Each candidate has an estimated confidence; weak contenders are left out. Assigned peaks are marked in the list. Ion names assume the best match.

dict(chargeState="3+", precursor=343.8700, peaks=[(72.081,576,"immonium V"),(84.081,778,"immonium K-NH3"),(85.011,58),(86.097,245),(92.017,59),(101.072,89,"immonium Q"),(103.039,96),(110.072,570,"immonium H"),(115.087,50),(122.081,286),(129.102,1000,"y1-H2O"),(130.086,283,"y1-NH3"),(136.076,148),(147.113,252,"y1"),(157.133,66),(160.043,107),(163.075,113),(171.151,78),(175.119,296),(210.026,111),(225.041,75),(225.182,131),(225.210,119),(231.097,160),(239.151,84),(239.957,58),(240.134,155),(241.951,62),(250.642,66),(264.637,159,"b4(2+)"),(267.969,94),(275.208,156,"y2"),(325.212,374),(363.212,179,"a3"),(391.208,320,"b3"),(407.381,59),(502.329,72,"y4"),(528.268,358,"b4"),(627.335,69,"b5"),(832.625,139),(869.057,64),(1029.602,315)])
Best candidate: RSFHVQKK
Match confidence: 98%
Molecular formula: C46H76N16O11; Monoisotopic mass: 1028.5879 Da; Precursor error: +0.2 ppm; Matched intensity: 57%; Bond coverage: 5 of 7; Observed mass: 1028.588 Da; Order not fixed by the main ion series: R1-F3

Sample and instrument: The study covers Chlamydomonas reinhardtii and Saccharomyces cerevisiae. The sample: material: cell lysate; medium: full medium with 2% glucose; extract: GFP-Trap co-immunoprecipitation, on-bead tryptic digest. Proteins were digested with trypsin. What were the spectra measured on? Q Exactive HF. Charge deconvolution was applied to those fragments whose charge was readable.